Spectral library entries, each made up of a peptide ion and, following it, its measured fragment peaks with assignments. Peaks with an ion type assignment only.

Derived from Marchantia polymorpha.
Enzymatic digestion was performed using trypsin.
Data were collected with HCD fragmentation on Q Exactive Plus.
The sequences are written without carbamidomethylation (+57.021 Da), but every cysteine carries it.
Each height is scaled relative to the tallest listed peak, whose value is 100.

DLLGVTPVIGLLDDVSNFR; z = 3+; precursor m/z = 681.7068
[120.080, 100] "imm. F",
[129.101, 11] "internal GV-CO",
[157.096, 5] "internal GV",
[169.132, 9] "internal PV-CO",
[171.111, 5] "internal LG",
[175.117, 13] "y1",
[197.127, 16] "internal PV",
[201.122, 63] "a2",
[215.101, 6] "internal DV",
[229.116, 46] "b2",
[258.143, 5] "internal GVT",
[310.210, 4] "internal PVI",
[322.186, 4] "y2",
[342.199, 10] "b3",
[399.223, 9] "b4",
[436.225, 6] "y3",
[480.311, 5] "internal PVIGL",
[498.291, 8] "b5",
[523.256, 25] "y4",
[599.337, 6] "b6",
[622.327, 23] "y5",
[722.882, 7] "y13 2+",
[737.343, 20] "y6",
[852.378, 53] "y7",
[965.454, 25] "y8",
[1078.542, 6] "y9",
[1135.560, 35] "y10",
[1248.630, 11] "y11",
[1444.744, 6] "y13"
Reliability: 99%

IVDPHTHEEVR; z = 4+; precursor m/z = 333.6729
[102.055, 15] "imm. E",
[110.071, 77] "imm. H",
[175.118, 37] "y1",
[185.164, 43] "a2",
[187.107, 45] "internal VD-CO",
[207.124, 11] "internal PH-CO",
[213.159, 20] "b2",
[215.102, 30] "internal VD",
[221.102, 5] "internal HT-H2O",
[235.118, 73] "internal PH",
[239.113, 33] "internal HT",
[274.186, 58] "y2",
[303.150, 14] "y7 3+",
[328.185, 15] "b3",
[335.500, 100] "y8 3+",
[385.217, 6] "y3-H2O",
[385.691, 28] "y6 2+",
[403.228, 21] "y3",
[445.216, 83] "y7-H2O 2+",
[454.220, 72] "y7 2+",
[473.226, 6] "internal PHTH",
[493.742, 32] "y8-H2O 2+",
[502.747, 76] "y8 2+",
[514.260, 5] "y4-H2O",
[532.271, 45] "y4",
[560.259, 7] "y9 2+",
[669.328, 47] "y5",
[752.365, 11] "y6-H2O",
[770.376, 54] "y6",
[907.433, 7] "y7"
Reliability: 99%

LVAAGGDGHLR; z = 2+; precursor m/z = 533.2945
[101.071, 6] "internal AG-CO",
[110.072, 6] "imm. H",
[115.087, 10] "internal AA-CO",
[129.066, 5] "internal AG",
[143.081, 7] "internal AA",
[143.118, 7] "internal VA-CO",
[171.112, 9] "internal VA",
[175.119, 19] "y1",
[185.165, 81] "a2",
[213.159, 48] "b2",
[242.149, 4] "internal VAA",
[284.197, 18] "b3",
[288.203, 5] "y2",
[356.181, 13] "y7 2+",
[391.697, 13] "y8 2+",
[427.217, 19] "y9 2+",
[476.750, 4] "y10 2+",
[482.282, 18] "y4",
[654.330, 9] "y6",
[711.352, 45] "y7",
[782.386, 31] "y8",
[853.426, 100] "y9"
Reliability: 99%